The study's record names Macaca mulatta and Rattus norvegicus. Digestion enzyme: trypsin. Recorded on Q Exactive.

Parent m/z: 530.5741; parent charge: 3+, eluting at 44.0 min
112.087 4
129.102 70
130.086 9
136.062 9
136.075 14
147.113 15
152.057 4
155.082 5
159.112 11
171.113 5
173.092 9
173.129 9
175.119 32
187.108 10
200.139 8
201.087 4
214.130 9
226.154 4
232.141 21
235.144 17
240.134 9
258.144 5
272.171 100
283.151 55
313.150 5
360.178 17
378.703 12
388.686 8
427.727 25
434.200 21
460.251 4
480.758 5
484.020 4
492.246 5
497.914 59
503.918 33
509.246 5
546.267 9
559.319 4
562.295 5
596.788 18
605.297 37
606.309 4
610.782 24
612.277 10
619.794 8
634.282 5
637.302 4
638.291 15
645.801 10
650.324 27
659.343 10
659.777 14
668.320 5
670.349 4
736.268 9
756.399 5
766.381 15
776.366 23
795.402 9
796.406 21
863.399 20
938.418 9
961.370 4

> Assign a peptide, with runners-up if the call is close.
RGS(+79.97)PEEAPEREPR (prob. 99%)

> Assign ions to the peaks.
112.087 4 imm. R-NH3
129.102 70 ?
130.086 9 ?
136.062 9 ?
136.075 14 ?
147.113 15 ?
152.057 4 ?
155.082 5 ?
159.112 11 ?
171.113 5 ?
173.092 9 internal EA-CO
173.129 9 ?
175.119 32 y1
187.108 10 ?
200.139 8 ?
201.087 4 internal EA
214.130 9 b2
226.154 4 ?
232.141 21 ?
235.144 17 ?
240.134 9 ?
258.144 5 ?
272.171 100 y2
283.151 55 b3-H3PO4
313.150 5 ?
360.178 17 ?
378.703 12 ?
388.686 8 ?
427.727 25 y7++
434.200 21 ?
460.251 4 ?
480.758 5 ?
484.020 4 ?
492.246 5 y8++
497.914 59 p-H3PO4+++
503.918 33 ?
509.246 5 b5-H3PO4
546.267 9 b10-H3PO4++
559.319 4 ?
562.295 5 ?
596.788 18 y10-NH3++
605.297 37 y10++
606.309 4 ?
610.782 24 b11-H3PO4++
612.277 10 ?
619.794 8 ?
634.282 5 ?
637.302 4 ?
638.291 15 b6-H3PO4
645.801 10 ?
650.324 27 ?
659.343 10 ?
659.777 14 b11++
668.320 5 y12-H3PO4++
670.349 4 ?
736.268 9 b6
756.399 5 ?
766.381 15 y6-NH3
776.366 23 ?
795.402 9 ?
796.406 21 ?
863.399 20 ?
938.418 9 ?
961.370 4 ?

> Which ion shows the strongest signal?
That's y2 at m/z 272.171, in other words the last 2 residues (PR), charge 1+.

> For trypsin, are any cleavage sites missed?
The peptide has 2, after R1 and R10.

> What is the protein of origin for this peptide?
Voltage-dependent N-type calcium channel subunit alpha (CACNA1B, F7HMC6, Macaca mulatta), residues 921 to 933.

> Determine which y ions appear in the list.
y1, y2, y7, y8 and y10.